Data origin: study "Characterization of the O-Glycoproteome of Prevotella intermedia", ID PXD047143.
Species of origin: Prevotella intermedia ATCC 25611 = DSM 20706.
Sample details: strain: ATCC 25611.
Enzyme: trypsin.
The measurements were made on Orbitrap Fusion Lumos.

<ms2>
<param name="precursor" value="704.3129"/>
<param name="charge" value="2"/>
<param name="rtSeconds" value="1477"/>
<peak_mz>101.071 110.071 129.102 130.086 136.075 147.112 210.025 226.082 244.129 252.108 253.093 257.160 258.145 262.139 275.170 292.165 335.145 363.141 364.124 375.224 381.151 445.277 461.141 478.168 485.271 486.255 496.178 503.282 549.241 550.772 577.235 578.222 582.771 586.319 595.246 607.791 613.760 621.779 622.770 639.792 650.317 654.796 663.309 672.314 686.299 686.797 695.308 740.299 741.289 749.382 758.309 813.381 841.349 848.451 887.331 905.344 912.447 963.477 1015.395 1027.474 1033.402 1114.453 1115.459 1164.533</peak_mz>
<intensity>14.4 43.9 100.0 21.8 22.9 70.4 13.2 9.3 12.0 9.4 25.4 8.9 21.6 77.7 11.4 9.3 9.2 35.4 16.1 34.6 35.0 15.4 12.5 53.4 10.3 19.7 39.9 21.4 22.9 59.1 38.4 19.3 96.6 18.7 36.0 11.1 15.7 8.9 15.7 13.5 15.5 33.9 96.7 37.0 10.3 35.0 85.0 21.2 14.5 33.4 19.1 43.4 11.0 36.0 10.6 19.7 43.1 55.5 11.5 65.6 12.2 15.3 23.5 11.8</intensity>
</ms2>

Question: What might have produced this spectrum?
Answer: ENHDVYM[Oxidation]QLDK (0.99)

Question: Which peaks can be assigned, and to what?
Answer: immonium Q (101.071) | immonium H (110.071) | y1-H2O (129.102) | y1-NH3 (130.086) | immonium Y (136.075) | y1 (147.112) | b2-H2O (226.082) | y2-H2O (244.129) | internal NH (252.108) | internal HD (253.093) | y2 (262.139) | b3-H2O (363.141) | b3-NH3 (364.124) | y3 (375.224) | b3 (381.151) | b4-H2O (478.168) | y4-H2O (485.271) | y4-NH3 (486.255) | b4 (496.178) | y4 (503.282) | y9-CH4SO^2+ (550.772) | b5-H2O (577.235) | b5-NH3 (578.222) | y9^2+ (582.771) | y5-CH4SO (586.319) | b5 (595.246) | y10-CH4SO^2+ (607.791) | y10^2+ (639.792) | y5 (650.317) | precursor-CH4SO^2+ (672.314) | precursor-H2O^2+ (695.308) | b6-H2O (740.299) | b6-NH3 (741.289) | y6-CH4SO (749.382) | b6 (758.309) | y6 (813.381) | b7-CH4SO (841.349) | y7-CH4SO (848.451) | b7-H2O (887.331) | b7 (905.344) | y7 (912.447) | y8-CH4SO (963.477) | b8-H2O (1015.395) | y8 (1027.474) | b8 (1033.402) | y9 (1164.533)